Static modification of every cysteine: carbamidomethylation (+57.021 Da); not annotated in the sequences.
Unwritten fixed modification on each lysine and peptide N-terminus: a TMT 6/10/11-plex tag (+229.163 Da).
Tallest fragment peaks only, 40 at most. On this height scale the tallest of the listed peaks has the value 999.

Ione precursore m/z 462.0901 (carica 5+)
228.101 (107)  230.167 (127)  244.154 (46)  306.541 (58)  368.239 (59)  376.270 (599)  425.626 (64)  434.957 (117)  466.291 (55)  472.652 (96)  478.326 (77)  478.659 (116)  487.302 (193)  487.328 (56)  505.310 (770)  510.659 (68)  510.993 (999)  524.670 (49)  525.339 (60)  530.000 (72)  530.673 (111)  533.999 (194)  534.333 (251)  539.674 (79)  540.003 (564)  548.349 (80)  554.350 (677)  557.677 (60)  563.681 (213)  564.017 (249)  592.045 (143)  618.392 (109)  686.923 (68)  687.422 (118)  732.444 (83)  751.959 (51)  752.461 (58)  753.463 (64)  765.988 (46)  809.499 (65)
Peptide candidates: {"VHLRPLKLDSALEK": "confident"}
PTMs: only the fixed ones
Monoisotopic mass: 2305.4454 Da
Share of listed intensity explained: 61%
Cleavages seen: 9 of 13
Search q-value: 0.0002
Taxon: Mus musculus
Neutral mass: 2305.414 Da
Marked peaks: 230.167 [whole tag], 244.154 [y2-H2O^2+], 368.239 [b4^2+], 376.270 [y1], 434.957 [b7^3+], 466.291 [b2], 472.652 [b8^3+], 487.302 [y2-H2O], 505.310 [y2], 510.993 [b9^3+], 540.003 [b10^3+], 563.681 [b11^3+], 564.017 [b11^3+ isotope], 618.392 [y3], 765.988 [b9^2+], 809.499 [b10^2+]

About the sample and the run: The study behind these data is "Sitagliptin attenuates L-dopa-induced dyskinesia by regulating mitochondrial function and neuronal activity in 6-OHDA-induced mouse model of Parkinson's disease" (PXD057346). Taxonomy: Mus musculus. Proteins were cut into peptides with trypsin. Acquisition details: instrument Orbitrap Exploris 240, fragmentation HCD.